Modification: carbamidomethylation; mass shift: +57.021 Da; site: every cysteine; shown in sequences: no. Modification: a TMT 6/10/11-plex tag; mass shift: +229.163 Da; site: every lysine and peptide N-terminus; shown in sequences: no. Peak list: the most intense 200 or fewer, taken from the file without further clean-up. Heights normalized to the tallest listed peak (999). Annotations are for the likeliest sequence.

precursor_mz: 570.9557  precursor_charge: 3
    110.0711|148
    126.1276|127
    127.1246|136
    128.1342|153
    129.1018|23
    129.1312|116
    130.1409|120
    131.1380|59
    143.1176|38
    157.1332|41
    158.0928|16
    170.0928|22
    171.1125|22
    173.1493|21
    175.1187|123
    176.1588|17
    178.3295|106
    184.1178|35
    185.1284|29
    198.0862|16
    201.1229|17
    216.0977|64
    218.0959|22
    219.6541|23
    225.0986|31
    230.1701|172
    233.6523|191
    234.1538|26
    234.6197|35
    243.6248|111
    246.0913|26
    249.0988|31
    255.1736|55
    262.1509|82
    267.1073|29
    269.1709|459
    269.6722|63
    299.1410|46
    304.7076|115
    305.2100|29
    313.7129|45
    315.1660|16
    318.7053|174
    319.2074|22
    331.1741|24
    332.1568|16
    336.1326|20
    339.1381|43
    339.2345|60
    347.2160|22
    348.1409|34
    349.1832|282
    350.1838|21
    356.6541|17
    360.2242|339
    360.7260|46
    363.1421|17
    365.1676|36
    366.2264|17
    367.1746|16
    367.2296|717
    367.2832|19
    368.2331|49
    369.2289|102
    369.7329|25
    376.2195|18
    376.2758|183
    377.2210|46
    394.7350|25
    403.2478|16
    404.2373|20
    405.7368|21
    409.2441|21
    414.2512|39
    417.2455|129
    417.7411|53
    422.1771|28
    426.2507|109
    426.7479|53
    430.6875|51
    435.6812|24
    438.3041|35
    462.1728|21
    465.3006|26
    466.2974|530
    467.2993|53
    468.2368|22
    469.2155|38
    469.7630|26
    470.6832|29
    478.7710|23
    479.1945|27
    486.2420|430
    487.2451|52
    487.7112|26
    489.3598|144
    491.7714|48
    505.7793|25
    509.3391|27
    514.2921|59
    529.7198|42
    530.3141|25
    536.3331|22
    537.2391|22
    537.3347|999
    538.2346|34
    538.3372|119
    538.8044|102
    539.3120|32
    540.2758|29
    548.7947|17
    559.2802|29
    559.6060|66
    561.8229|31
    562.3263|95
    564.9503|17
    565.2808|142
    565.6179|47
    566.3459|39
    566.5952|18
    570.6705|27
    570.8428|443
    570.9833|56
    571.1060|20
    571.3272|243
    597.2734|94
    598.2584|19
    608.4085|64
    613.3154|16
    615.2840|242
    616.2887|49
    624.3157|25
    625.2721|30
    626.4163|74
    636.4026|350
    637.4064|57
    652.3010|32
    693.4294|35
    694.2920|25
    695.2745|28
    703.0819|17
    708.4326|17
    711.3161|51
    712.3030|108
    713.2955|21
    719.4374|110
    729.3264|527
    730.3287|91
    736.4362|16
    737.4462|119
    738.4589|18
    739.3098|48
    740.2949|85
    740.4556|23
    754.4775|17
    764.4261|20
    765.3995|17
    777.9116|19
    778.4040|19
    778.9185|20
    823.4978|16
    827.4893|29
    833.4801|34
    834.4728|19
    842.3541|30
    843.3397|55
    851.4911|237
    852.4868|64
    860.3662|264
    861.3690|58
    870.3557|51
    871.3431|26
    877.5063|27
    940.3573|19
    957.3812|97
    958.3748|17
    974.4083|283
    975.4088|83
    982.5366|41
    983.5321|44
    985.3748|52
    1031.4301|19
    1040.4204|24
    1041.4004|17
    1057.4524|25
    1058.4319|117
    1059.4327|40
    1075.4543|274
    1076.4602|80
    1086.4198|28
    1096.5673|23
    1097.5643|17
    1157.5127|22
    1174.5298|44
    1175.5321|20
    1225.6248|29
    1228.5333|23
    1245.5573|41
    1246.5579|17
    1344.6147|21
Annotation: 537.3347 is b3+, 367.2296 is b1+, 466.2974 is b2+, 729.3264 is y6+, 269.1709 is b3++, 486.2420 is y4+, 636.4026 is b4+, 360.2242 is b5-H2O++, 974.4083 is y8+, 349.1832 is y3+, 1075.4543 is y9+, 860.3662 is y7+, 615.2840 is y5+, 851.4911 is b6+, 233.6523 is b2++, 318.7053 is b4++, 230.1701 is tag ion, 128.1342 is reporter, 110.0711 is imm H, 565.2808 is precursor-NH3+++, 127.1246 is reporter, 417.2455 is b6-H2O++, 126.1276 is reporter, 175.1187 is y1+, 130.1409 is reporter, 538.3372 is b3+ iso1, 737.4462 is b5+, 1058.4319 is y9-NH3+, 129.1312 is reporter, 243.6248 is y4++, 719.4374 is b5-H2O+, 426.2507 is b6++, 712.3030 is y6-NH3+, 369.2289 is b5++, 957.3812 is y8-NH3+, 597.2734 is y5-H2O+, 730.3287 is y6+ iso1, 975.4088 is y8+ iso1, 262.1509 is y2+, 1076.4602 is y9+ iso1, 608.4085 is a4+, 852.4868 is b6+ iso1, 216.0977 is int. TN, 269.6722 is b3++ iso1, 339.2345 is a1+, 131.1380 is reporter, 861.3690 is y7+ iso1, 637.4064 is b4+ iso1, 843.3397 is y7-NH3+, 417.7411 is b6-NH3++, 467.2993 is b2+ iso1, 487.2451 is y4+ iso1, 711.3161 is y6-H2O+, 430.6875 is y7++, 616.2887 is y5+ iso1, 368.2331 is b1+ iso1, 491.7714 is b7++, 565.6179 is precursor-NH3+++ iso1, 360.7260 is b5-H2O++ iso1, 299.1410 is y5-H2O++, 1174.5298 is y10+, 983.5321 is b7+ iso1, 529.7198 is y9-NH3++, 1245.5573 is y11+, 982.5366 is b7+, 1059.4327 is y9-NH3+ iso1, 469.2155 is y4-NH3+, 143.1176 is int. VA-CO, 365.1676 is y6++, 184.1178 is b1++, 234.6197 is y4-H2O++, 438.3041 is a2+, 833.4801 is b6-H2O+, 538.2346 is y9++, 225.0986 is int. HS, 249.0988 is int. EH-H2O, 842.3541 is y7-H2O+, 267.1073 is int. EH, 1225.6248 is b9+, 540.2758 is b8-NH3++, 422.1771 is y7-NH3++, 509.3391 is a3+, 479.1945 is y8-NH3++, 234.1538 is b2++ iso1, 246.0913 is int. NM, 487.7112 is y8++, 369.7329 is b5++ iso1, 1057.4524 is y9-H2O+, 331.1741 is y3-H2O+, 1228.5333 is y11-NH3+, 1096.5673 is b8+, 218.0959 is int. NM-CO, 171.1125 is int. VA, 319.2074 is b4++ iso1, 350.1838 is y3+ iso1, 1175.5321 is y10+ iso1, 834.4728 is b6-NH3+, 598.2584 is y5-NH3+, 1097.5643 is b8+ iso1, 1246.5579 is y11+ iso1, 201.1229 is int. VT, 548.7947 is b8++, 564.9503 is precursor-H2O+++, 356.6541 is y6-NH3++, 332.1568 is y3-NH3+, 158.0928 is y1-NH3+, 315.1660 is int. VTN, 823.4978 is a6+, 613.3154 is b9++, 198.0862 is int. TN-H2O
Best candidate: HVAVTNMNEHSSR
Assignment confidence: 99%
Molecular formula: C67[13C]4H116N23[15N]O23S; Theoretical neutral mass: 1709.8470 Da; Precursor mass error: -1.0 ppm; Explained intensity: 75%; Bond coverage: 12 of 12; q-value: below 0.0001; Precursor neutral mass: 1709.845 Da

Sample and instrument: Origin (species): Homo sapiens. Recorded for this sample: material: cultured cells. Protein cleavage by trypsin. Setup: Orbitrap Fusion Lumos, HCD.